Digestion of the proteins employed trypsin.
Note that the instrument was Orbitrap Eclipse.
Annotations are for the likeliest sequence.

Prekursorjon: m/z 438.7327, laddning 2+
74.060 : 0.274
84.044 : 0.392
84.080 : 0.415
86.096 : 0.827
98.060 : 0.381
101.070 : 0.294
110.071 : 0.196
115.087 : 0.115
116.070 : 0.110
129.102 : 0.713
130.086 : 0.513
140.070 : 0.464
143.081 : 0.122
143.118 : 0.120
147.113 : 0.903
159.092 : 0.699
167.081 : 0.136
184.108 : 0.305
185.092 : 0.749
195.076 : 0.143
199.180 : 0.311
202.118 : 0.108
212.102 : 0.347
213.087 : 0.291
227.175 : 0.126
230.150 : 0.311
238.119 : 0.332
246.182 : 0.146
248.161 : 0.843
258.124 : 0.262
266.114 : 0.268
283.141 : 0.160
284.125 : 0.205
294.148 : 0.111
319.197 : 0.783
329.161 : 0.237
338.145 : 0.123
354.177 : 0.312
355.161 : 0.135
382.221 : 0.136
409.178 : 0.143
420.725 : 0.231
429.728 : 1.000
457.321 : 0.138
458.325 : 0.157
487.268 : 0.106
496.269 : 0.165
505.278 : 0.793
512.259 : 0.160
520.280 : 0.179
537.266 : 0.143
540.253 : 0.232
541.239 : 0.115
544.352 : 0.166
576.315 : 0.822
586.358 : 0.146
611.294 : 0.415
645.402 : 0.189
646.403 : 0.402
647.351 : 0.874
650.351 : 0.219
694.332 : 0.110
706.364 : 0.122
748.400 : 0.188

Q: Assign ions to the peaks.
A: 429.73 (p-H2O++) | 147.11 (y1) | 647.35 (y6) | 248.16 (y2) | 576.32 (y5) | 505.28 (y4) | 319.20 (y3) | 129.10 (y1-H2O) | 159.09 (Imm-W) | 130.09 (y1-NH3) | 611.29 (b6-H2O) | 84.08 (Imm-K-NH3) | 84.04 (Imm-Q-NH3) | 212.10 (b2-H2O) | 354.18 (b4-H2O) | 230.15 (y2-H2O) | 101.07 (a1) | 213.09 (b2-NH3) | 74.06 (Imm-T) | 258.12 (int. AW) | 329.16 (int. AAW) | 540.25 (b5-H2O) | 284.13 (b3-NH3) | 748.40 (y7) | 283.14 (b3-H2O) | 355.16 (b4-NH3) | 143.08 (int. AA) | 541.24 (b5-NH3) | 115.09 (int. AA-CO) | 202.12 (a2) | 487.27 (y4-H2O)

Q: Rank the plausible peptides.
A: QTAAWATK
Estimated probability: 0.99
Next best: n/a

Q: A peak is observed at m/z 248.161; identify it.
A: Identity of m/z 248.161: y2 - the last 2 residues (TK), charge 1+.

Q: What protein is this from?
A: U2 small nuclear ribonucleoprotein family protein, putative (TGME49_205010, S8F8W2), residues 1268 to 1275.